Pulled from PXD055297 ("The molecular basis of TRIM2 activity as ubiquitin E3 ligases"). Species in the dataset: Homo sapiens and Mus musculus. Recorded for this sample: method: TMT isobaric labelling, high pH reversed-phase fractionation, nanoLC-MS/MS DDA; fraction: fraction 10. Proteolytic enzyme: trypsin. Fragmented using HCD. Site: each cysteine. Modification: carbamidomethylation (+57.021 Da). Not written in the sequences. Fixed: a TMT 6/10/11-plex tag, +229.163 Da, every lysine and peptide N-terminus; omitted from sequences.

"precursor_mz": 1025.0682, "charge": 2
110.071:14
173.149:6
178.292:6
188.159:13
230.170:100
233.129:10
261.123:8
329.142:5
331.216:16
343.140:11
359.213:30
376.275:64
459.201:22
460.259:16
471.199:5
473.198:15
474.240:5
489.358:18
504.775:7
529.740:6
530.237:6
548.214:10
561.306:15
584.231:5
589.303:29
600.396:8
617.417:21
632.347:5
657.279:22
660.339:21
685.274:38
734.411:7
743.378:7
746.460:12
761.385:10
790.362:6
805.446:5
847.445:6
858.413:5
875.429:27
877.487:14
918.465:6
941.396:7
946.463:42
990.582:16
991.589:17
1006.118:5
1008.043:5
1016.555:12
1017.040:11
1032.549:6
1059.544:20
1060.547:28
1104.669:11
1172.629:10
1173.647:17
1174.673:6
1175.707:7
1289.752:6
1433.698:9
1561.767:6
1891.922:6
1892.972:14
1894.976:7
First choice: ETEATNAILMEQIK (confident, 99%)
Modifications: only the fixed ones; Molecular formula: C83[13C]8H155N19[15N]2O29S; Theoretical neutral mass: 2048.1229 Da; Intensity explained: 56%; Backbone bonds with an ion: 13 of 13
Peaks accounted for: {"cleaved tag": 230.170, "y1": 376.275, "b7": 946.463, "b1": 359.213, "b3": 589.303, "b6": 875.429, "y3": 617.417, "b4": 660.339, "b8": 1059.544, "y2": 489.358, "y6 iso1": 991.589, "a1": 331.216, "y6": 990.582, "b2": 460.259, "a3": 561.306, "precursor-NH3(2+)": 1016.555, "y4": 746.460, "b5": 761.385, "b9": 1172.629, "y3-NH3": 600.396, "b5-H2O": 743.378, "a7": 918.465, "a4": 632.347}